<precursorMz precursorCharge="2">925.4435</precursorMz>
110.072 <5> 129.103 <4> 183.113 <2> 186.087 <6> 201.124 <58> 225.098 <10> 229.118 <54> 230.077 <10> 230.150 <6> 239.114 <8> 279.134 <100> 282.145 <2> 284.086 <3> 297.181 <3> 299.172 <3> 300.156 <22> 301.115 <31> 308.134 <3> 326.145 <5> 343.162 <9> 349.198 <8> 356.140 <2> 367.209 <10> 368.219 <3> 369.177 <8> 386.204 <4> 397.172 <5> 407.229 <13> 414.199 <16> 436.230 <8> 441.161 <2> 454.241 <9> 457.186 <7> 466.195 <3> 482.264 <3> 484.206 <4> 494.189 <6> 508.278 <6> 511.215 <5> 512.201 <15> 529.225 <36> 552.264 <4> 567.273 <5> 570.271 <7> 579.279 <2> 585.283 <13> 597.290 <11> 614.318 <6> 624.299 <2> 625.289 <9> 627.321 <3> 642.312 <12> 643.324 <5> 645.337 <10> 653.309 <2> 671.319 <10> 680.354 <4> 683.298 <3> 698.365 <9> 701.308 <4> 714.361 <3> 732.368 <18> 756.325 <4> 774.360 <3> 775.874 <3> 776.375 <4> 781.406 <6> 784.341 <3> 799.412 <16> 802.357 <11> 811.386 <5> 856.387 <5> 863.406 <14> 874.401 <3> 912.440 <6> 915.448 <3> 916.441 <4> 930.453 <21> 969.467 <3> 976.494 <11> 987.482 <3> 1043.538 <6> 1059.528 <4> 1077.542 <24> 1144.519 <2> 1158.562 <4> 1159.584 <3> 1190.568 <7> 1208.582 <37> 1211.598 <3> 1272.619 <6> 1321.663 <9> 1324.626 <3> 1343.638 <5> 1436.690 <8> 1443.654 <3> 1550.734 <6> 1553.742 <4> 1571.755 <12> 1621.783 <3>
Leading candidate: DLANDIMTLMSHTKPY [0.99]
Mods: none
Chemical formula: C80H128N20O26S2
Theoretical neutral mass: 1848.8750 Da
Mass error: -1.4 ppm
Intensity explained: 75%
Backbone bonds with an ion: 13 of 15
Source protein: AP-3 complex subunit delta-1 (AP3D1, O14617)
Neutral mass: 1848.872 Da
Order taken from the database: D1-L2, P15-Y16
Peak labels: 110.072: imm H | 186.087: int. AN | 201.124: a2+ | 225.098: int. SH | 229.118: b2+ | 230.077: int. ND | 230.150: int. TK | 239.114: int. HT | 279.134: y2+ | 282.145: b3-H2O+ | 299.172: int. LAN | 300.156: b3+ | 301.115: int. AND | 308.134: int. SHT-H2O | 326.145: int. SHT | 343.162: int. NDI | 349.198: int. HTK-H2O | 356.140: int. MSH | 367.209: int. HTK | 386.204: a4+ | 397.172: b4-NH3+ | 407.229: y3+ | 414.199: b4+ | 454.241: int. SHTK | 457.186: int. MSHT | 508.278: y4+ | 511.215: b5-H2O+ | 512.201: b5-NH3+ | 529.225: b5+ | 614.318: a6+ | 624.299: b6-H2O+ | 625.289: b6-NH3+ | 627.321: y5-H2O+ | 642.312: b6+ | 645.337: y5+ | 714.361: y6-H2O+ | 732.368: y6+ | 756.325: b7-NH3+ | 775.874: y13++ | 776.375: y13++ isotope | 811.386: y14++ | 856.387: b8-H2O+ | 863.406: y7+ | 874.401: b8+ | 916.441: precursor-H2O++ | 969.467: b9-H2O+ | 976.494: y8+ | 987.482: b9+ | 1059.528: y9-H2O+ | 1077.542: y9+ | 1190.568: y10-H2O+ | 1208.582: y10+ | 1321.663: y11+ | 1436.690: y12+ | 1443.654: b13+ | 1550.734: y13+ | 1553.742: b14-H2O+ | 1571.755: b14+ | 1621.783: y14+

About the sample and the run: Source species: Homo sapiens. Fragmentation technique: HCD.